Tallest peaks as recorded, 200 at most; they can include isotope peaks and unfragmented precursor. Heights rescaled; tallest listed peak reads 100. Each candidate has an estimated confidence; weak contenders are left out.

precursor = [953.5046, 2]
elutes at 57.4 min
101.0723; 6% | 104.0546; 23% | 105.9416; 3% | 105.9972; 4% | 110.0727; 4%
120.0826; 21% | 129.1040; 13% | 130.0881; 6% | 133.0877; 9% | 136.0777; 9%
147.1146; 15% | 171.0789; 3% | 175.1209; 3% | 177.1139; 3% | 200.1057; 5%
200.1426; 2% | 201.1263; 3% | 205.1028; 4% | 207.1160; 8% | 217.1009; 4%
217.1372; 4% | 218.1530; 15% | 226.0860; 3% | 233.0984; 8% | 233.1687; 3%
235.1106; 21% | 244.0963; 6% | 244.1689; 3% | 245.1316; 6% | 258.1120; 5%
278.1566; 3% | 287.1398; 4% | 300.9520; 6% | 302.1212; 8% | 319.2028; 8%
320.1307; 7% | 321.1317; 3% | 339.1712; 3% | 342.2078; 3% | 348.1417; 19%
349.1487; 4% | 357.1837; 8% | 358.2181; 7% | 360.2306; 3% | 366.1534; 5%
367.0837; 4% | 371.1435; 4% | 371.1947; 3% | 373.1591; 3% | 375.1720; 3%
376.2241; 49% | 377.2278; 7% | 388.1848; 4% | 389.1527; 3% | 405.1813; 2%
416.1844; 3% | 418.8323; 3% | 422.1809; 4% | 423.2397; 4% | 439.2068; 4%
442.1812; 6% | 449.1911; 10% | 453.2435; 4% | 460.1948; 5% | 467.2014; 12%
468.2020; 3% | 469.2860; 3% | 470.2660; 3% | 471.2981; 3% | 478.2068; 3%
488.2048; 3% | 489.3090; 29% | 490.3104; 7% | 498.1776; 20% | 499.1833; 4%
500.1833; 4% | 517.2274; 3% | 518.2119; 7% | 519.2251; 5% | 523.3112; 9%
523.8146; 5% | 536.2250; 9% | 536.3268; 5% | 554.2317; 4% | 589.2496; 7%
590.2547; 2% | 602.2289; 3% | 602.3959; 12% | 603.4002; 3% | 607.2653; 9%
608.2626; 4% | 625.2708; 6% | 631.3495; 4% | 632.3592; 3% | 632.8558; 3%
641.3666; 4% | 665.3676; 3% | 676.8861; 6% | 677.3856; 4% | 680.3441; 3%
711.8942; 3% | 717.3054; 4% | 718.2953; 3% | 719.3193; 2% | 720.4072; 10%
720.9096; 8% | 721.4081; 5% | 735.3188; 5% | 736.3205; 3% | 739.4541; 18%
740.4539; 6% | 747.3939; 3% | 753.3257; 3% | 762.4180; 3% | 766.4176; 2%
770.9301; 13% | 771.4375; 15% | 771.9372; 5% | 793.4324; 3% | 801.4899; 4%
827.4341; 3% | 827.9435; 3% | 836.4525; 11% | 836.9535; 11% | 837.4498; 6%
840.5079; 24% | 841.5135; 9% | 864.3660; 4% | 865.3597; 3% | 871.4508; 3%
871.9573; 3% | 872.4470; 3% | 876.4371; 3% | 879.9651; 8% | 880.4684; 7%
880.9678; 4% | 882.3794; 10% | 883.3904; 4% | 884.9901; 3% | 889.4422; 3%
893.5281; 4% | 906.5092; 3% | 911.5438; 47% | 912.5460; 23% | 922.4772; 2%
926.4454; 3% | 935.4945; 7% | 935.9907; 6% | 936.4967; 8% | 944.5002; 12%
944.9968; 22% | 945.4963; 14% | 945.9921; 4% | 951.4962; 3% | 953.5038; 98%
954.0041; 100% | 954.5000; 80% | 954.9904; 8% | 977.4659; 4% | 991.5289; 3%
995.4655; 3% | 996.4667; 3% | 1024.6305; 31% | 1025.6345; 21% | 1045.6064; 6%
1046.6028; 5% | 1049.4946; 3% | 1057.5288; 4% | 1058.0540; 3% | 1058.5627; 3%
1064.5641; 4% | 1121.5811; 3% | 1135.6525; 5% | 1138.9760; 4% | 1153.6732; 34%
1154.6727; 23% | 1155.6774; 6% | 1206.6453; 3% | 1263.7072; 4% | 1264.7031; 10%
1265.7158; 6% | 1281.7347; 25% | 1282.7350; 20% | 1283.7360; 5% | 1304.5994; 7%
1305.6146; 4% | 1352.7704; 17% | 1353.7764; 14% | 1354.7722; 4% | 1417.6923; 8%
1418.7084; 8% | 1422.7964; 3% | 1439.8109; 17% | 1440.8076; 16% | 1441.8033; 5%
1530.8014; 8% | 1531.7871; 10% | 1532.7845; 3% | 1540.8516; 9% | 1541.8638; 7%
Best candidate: FSMTSAQEIATHIIGTAK - 70%; or FSMTSAQEIATHILGTAK - 30%
The sequence fits with Ile and with Leu.
Ion assignments for the first candidate:
imm(Q): 101.0723
imm(M): 104.0546
imm(H): 110.0727
imm(F): 120.0826
y1-H2O: 129.1040
y1-NH3: 130.0881
y1: 147.1146
int AQ: 200.1057
y2-H2O: 200.1426
y2-NH3: 201.1263
int MT-CO: 205.1028
a2: 207.1160
b2-H2O: 217.1009
y2: 218.1530
int MT: 233.0984
b2: 235.1106
int QE: 258.1120
int SAQ: 287.1398
int SMT-H2O: 302.1212
y3: 319.2028
int SMT: 320.1307
int SMT M+1: 321.1317
b3-H2O: 348.1417
b3-H2O M+1: 349.1487
y4-H2O: 358.2181
b3: 366.1534
int QEI: 371.1947
y4: 376.2241
y4 M+1: 377.2278
int TSAQ: 388.1848
int SAQE: 416.1844
int IATH: 423.2397
a4: 439.2068
b4-H2O: 449.1911
b4: 467.2014
b4 M+1: 468.2020
y5-H2O: 471.2981
y5: 489.3090
y5 M+1: 490.3104
b5-H2O: 536.2250
b5: 554.2317
y6: 602.3959
y6 M+1: 603.4002
b6-H2O: 607.2653
b6: 625.2708
y12++: 641.3666
y13++: 676.8861
y13++ M+1: 677.3856
y14-NH3++: 711.8942
y14++: 720.4072
y14++ M+1: 720.9096
y14++ M+2: 721.4081
b7-H2O: 735.3188
b7-H2O M+1: 736.3205
y7: 739.4541
y7 M+1: 740.4539
b7: 753.3257
y15-NH3++: 762.4180
y15++: 770.9301
y15++ M+1: 771.4375
y15++ M+2: 771.9372
y16-NH3++: 827.9435
y16++: 836.4525
y16++ M+1: 836.9535
y16++ M+2: 837.4498
y8: 840.5079
y8 M+1: 841.5135
b8-H2O: 864.3660
b17-H2O++: 871.4508
b17-H2O++ M+1: 871.9573
y17++: 879.9651
y17++ M+1: 880.4684
y17++ M+2: 880.9678
b8: 882.3794
b8 M+1: 883.3904
y9-H2O: 893.5281
y9: 911.5438
y9 M+1: 912.5460
precursor-H2O++: 944.5002
precursor-NH3++: 944.9968
precursor-NH3++ M+1: 945.4963
precursor-NH3++ M+2: 945.9921
precursor++: 953.5038
precursor++ M+1: 954.0041
precursor++ M+2: 954.5000
b9: 995.4655
b9 M+1: 996.4667
y10: 1024.6305
y10 M+1: 1025.6345
y11-H2O: 1135.6525
y11: 1153.6732
y11 M+1: 1154.6727
y11 M+2: 1155.6774
y12-NH3: 1264.7031
y12-NH3 M+1: 1265.7158
y12: 1281.7347
y12 M+1: 1282.7350
y12 M+2: 1283.7360
b12: 1304.5994
y13: 1352.7704
y13 M+1: 1353.7764
y13 M+2: 1354.7722
b13: 1417.6923
y14: 1439.8109
y14 M+1: 1440.8076
y14 M+2: 1441.8033
y15: 1540.8516
y15 M+1: 1541.8638

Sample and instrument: Protein digestion was performed with trypsin. Fragmentation: HCD; instrument: Q Exactive HF-X.